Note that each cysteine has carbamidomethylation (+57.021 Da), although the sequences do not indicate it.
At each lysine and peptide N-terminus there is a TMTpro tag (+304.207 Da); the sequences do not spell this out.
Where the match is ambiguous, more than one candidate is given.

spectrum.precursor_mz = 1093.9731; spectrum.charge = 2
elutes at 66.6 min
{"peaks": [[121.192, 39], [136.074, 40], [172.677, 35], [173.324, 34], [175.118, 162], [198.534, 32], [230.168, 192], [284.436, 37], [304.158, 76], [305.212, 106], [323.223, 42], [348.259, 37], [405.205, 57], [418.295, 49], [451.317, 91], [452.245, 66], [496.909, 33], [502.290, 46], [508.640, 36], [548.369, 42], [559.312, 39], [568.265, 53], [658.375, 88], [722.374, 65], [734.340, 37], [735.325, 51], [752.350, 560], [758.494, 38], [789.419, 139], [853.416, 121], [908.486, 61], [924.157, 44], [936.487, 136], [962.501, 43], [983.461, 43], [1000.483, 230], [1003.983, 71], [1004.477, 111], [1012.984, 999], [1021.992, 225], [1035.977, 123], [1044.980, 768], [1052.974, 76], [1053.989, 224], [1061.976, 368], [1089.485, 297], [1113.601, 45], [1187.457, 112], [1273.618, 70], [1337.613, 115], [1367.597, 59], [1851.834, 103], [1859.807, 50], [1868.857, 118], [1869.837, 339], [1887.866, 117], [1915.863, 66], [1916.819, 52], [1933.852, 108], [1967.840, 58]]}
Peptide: M[Oxidation]NGVMFPGNS[Phospho]PSYTER (confidence 0.99)
Elemental formula: C84[13C]7H141N22[15N]2O32PS2
Precursor mass error: -8.3 ppm
Bonds covered: 9 of 15
Measured neutral mass: 2185.932 Da
Order not fixed by the main ion series: N2-V4, P7-S10, P11-S12
Ions assigned:
1044.980: prec-98(2+)
752.350: y_6
1061.976: prec-64(2+)
1089.485: y_10-98
1000.483: b_6
175.118: y_1
789.419: b_5-64
936.487: b_6-64
853.416: b_5
1337.613: b_10-98
1187.457: y_10
305.212: tag ion
658.375: b_4-64
304.158: y_2
452.245: b_1
722.374: b_4
1367.597: y_12-98
405.205: y_3
568.265: y_4
735.325: y_6-17
502.290: b_2-64
983.461: b_6-17
136.074: Y immonium
559.312: b_3-64
734.340: y_6-18

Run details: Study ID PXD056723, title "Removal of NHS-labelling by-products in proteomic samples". The study's record names Homo sapiens and Bos taurus. Protease: trypsin. Acquired on Orbitrap Ascend with HCD.